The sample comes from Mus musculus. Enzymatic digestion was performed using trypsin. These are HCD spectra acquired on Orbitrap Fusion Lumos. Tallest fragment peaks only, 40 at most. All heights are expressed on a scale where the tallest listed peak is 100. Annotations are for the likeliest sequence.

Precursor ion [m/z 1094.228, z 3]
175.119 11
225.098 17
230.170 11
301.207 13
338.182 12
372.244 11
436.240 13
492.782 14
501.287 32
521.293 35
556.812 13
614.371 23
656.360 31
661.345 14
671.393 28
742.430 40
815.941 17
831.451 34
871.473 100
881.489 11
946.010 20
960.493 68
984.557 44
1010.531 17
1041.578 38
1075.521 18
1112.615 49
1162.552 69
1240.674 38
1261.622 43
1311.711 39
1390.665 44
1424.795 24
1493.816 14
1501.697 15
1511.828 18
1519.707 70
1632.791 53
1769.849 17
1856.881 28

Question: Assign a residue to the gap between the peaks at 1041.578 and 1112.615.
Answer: The difference is 71.037, which corresponds to alanine (A), residue mass 71.037.

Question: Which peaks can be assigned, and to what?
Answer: 175.119 y1 | 225.098 int. SH | 230.170 whole tag | 301.207 b1 | 338.182 int. ISH | 372.244 b2 | 501.287 b3 | 614.371 b4 | 661.345 y7 | 671.393 b5 | 742.430 b6 | 815.941 b15-H2O^2 | 831.451 y9 | 871.473 b7 | 881.489 b16^2 | 946.010 b17^2 | 960.493 y10 | 984.557 b8 | 1010.531 b18^2 | 1041.578 b9 | 1075.521 y11 | 1112.615 b10 | 1162.552 y12 | 1240.674 b11 | 1261.622 y13 | 1311.711 b12 | 1390.665 y14 | 1424.795 b13 | 1493.816 b14-H2O | 1501.697 y15-H2O | 1511.828 b14 | 1519.707 y15 | 1632.791 y16 | 1769.849 y17 | 1856.881 y18

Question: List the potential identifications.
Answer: (+229.16)-AAELGAELGAQAISHLEEVSDEGIAAMAAAR
Certainty: confident, 99%
Alternative assignments: none close

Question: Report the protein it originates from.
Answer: Probable imidazolonepropionase (Amdhd1, Q9DBA8), residues 269 to 299.